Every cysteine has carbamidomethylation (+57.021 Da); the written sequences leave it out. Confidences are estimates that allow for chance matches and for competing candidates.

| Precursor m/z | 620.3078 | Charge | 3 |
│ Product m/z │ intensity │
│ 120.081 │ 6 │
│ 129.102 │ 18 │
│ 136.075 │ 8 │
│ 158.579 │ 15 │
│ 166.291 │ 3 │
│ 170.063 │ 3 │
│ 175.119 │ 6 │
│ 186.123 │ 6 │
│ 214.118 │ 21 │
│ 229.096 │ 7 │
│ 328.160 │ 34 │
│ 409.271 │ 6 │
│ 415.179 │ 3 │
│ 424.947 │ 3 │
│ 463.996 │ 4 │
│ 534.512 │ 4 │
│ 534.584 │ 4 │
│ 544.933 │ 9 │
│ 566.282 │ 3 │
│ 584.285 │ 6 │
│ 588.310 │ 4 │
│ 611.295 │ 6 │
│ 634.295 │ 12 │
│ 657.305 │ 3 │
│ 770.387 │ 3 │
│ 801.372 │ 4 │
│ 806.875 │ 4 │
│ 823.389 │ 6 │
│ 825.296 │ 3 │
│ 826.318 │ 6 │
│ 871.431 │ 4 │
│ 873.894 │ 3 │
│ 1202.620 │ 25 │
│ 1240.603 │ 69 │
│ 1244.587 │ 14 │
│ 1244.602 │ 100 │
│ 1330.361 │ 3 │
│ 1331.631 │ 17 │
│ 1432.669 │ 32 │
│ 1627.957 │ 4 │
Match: VNNVTSPEFTSVQHGSR
Confidence: 99%
Elemental formula: C78H123N25O28; Calculated mass: 1857.8969 Da; Mass error: +2.5 ppm; Intensity explained: 51%; Bond coverage: 9 of 16
Ion assignments: y11 = 1244.602, b3 = 328.160, y13 = 1432.669, b2 = 214.118, y12 = 1331.631, y5 = 584.285, y1 = 175.119, a2 = 186.123, imm. F = 120.081, y15^2+ = 823.389, y8 = 871.431, y7 = 770.387, int(TSPE) = 415.179, y12-H2O^2+ = 657.305, y5-H2O = 566.282

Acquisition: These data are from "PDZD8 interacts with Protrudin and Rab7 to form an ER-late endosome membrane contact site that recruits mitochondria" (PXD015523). Material from Homo sapiens was analysed. Recorded for this sample: strain: HCT116; material: cells; treatment: DSP crosslinking; extract: immunoprecipitation, on-bead tryptic digest. Protease used: trypsin. Source instrument: Q Exactive Plus. Multiply charged fragments may be listed at their singly charged m/z, since the data were charge-deconvoluted.